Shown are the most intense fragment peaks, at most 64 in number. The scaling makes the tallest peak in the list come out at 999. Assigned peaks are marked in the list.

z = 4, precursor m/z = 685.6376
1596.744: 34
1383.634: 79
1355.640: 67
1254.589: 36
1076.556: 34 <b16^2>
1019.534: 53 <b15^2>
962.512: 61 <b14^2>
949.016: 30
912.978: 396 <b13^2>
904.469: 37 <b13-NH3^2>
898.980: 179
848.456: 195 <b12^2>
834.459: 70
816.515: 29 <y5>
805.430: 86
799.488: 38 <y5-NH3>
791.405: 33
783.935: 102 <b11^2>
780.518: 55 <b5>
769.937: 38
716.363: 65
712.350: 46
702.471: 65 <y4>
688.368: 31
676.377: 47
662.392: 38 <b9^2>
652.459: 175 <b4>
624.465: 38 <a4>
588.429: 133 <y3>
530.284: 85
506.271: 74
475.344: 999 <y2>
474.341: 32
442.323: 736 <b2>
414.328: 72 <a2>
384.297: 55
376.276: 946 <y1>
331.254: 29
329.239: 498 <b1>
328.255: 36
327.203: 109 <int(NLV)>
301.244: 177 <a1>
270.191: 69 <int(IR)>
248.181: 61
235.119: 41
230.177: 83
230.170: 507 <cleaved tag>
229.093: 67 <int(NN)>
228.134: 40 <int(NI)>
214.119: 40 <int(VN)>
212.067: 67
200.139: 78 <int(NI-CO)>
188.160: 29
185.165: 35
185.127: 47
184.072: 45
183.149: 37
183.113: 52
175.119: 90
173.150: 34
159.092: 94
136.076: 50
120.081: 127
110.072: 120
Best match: [+229.1629]-VIPIQC[+57.0215]NIRNEEEVNNLVK[+229.1629]
P(correct): 99%
Modifications: a TMT 6/10/11-plex tag on the N-terminus, carbamidomethylation on C6 and a TMT 6/10/11-plex tag on K19
Theoretical neutral mass: 2738.5155 Da
Precursor mass error: +2.1 ppm
Matched intensity: 73%
Stretches of unproven order: P3-I4, C6-R9, N10-E11

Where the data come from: Sample: Homo sapiens. Sample details: run type: fraction series; material: cells; fraction: 5. Proteins were proteolysed with trypsin. Peptides were fragmented with HCD and the spectra were recorded on Q Exactive HF.